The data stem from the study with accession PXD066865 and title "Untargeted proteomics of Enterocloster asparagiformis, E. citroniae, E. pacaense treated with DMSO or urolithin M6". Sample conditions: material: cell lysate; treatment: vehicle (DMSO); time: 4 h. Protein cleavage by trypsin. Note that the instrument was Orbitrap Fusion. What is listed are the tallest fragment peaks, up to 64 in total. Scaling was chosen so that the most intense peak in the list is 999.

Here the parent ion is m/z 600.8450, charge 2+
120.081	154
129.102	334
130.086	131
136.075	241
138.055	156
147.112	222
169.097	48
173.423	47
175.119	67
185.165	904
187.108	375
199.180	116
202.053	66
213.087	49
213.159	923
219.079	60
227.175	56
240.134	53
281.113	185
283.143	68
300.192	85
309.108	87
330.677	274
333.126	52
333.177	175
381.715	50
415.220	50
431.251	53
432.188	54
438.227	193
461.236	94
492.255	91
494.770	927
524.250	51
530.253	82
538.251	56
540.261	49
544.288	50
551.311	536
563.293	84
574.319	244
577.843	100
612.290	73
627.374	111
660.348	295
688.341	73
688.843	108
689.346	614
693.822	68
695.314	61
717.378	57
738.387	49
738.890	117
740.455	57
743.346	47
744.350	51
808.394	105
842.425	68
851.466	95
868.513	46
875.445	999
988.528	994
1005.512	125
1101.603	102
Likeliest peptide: VLIK(+58.01)DIQGEK
Match confidence: leaning, 75%
Observed mass: 1199.675 Da
What each peak is:
129.10: y1-H2O+
130.09: y1-NH3+
147.11: y1+
185.17: a2+
199.18: internal LI-CO
213.16: b2+
227.18: internal LI
300.19: internal IK(+58.01)
333.18: y3+
415.22: internal IK(+58.01)D
438.23: y7++
461.24: y4+
494.77: y8++
551.31: y9++
574.32: y5+
627.37: b5+
689.35: y6+
740.46: b6+
868.51: b7+
875.45: y7+
988.53: y8+